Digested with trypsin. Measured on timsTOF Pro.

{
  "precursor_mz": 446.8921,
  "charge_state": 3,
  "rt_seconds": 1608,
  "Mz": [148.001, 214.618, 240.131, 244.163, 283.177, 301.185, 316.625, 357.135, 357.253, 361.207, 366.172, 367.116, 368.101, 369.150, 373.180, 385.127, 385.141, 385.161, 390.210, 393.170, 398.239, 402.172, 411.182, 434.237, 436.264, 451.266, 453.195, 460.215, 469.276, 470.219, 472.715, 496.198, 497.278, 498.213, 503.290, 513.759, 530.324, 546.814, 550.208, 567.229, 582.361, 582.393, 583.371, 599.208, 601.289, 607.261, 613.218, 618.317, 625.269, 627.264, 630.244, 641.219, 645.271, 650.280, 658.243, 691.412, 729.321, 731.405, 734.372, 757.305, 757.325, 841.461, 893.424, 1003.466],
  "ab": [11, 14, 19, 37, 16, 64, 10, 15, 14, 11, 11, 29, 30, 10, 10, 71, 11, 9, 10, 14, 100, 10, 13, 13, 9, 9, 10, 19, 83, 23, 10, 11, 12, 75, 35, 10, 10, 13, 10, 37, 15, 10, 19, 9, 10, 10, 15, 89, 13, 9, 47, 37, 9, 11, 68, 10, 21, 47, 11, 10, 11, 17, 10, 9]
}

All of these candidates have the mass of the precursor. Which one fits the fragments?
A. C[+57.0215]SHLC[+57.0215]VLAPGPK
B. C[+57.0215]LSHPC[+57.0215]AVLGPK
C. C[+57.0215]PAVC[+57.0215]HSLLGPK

Best fit: A

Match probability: 99%
Peaks accounted for: 244.163 is y2 | 301.185 is y3 | 398.239 is y4 | 469.276 is y5 | 582.361 is y6 | 841.461 is y8 | 385.127 is b3 | 498.213 is b4 | 658.243 is b5 | 757.305 is b6 | 283.177 is y3-18 | 367.116 is b3-18 | 357.135 is a3 | 470.219 is a4 | 630.244 is a5 | 411.182 is internal-HLC[+57.0215]